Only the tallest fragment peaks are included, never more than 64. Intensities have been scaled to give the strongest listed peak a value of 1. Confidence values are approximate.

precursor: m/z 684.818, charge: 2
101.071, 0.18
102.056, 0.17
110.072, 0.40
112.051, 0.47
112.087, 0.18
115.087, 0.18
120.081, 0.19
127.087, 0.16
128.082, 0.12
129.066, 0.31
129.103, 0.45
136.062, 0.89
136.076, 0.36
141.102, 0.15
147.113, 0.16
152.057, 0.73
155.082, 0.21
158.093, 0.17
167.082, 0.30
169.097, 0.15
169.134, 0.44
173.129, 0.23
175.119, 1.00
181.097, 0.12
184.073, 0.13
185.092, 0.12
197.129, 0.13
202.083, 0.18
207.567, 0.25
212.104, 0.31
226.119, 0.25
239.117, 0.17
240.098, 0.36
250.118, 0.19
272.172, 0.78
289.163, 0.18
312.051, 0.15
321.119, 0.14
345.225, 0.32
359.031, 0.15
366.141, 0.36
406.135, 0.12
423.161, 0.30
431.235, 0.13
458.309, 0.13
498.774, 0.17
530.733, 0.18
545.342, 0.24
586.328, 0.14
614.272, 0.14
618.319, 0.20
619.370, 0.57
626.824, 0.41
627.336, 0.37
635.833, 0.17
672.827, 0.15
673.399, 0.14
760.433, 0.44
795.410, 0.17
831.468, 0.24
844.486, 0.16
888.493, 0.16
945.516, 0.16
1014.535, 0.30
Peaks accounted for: y1 +R 175.119 | y3 +GL 345.225 | y4 +L 458.309 | y5 +S 545.342 | y6 +Q 673.399 | y7 +S 760.433 | y8 +A 831.468 | y9 +G 888.493 | y10 +G 945.516 | y1-NH3 158.093 | y11-H3PO4 1014.535 | b2-H2O 239.117 | b2-NH3 240.098 | a1 101.071 | p-H3PO4^2+ 635.833 | imm(R-NH3) 112.087
Best match: QQS(ph)GGASQSLGLR (99%)
Molecular formula: C51H90N19O23P | Matched intensity: 26% | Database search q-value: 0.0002 | Protein match: Rhodopsin domain-containing protein (NCU06328, Q7SAA3) | Taxon: Neurospora crassa | Observed mass: 1367.621 Da

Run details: The sample was obtained from Neurospora crassa. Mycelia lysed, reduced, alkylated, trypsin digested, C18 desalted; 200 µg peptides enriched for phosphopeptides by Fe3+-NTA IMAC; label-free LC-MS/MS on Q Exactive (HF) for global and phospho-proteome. The enzyme used for digestion was trypsin.